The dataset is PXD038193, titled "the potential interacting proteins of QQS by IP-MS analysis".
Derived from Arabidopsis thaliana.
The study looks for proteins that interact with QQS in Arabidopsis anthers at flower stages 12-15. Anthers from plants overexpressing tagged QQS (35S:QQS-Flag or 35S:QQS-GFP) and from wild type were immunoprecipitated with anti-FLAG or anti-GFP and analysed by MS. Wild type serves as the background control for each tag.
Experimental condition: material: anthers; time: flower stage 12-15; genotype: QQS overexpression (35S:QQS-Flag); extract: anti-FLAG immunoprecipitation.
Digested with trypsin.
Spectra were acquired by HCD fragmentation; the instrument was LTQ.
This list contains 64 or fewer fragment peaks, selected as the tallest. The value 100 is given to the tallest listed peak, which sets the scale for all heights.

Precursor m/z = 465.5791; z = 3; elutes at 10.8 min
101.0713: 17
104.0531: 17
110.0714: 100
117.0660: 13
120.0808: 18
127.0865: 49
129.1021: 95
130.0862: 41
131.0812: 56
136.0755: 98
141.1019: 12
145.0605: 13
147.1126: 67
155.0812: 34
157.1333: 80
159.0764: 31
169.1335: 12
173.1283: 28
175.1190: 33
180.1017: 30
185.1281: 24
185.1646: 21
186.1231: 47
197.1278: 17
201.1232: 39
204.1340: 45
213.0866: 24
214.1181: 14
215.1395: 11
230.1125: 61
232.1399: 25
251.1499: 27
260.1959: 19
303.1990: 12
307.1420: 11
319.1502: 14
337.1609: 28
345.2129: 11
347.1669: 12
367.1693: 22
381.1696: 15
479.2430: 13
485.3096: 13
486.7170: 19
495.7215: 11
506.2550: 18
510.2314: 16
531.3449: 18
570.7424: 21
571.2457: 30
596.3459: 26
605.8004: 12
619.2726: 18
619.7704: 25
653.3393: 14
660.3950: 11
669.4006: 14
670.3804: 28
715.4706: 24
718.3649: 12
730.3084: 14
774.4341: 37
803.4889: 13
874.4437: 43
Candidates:
#1 ALAQHPVVNASC(cam)K [leaning, 75%]
Observed mass: 1393.715 Da
Interpreted peaks: y1 147.1126, y2 307.1420, y8 874.4437, y9++ 506.2550, y11++ 605.8004, b2 185.1281, y1-H2O 129.1021, y1-NH3 130.0862, y12-H2O++ 653.3393, a2 157.1333, internal-AQH 337.1609, imm(Q) 101.0713, imm(H) 110.0714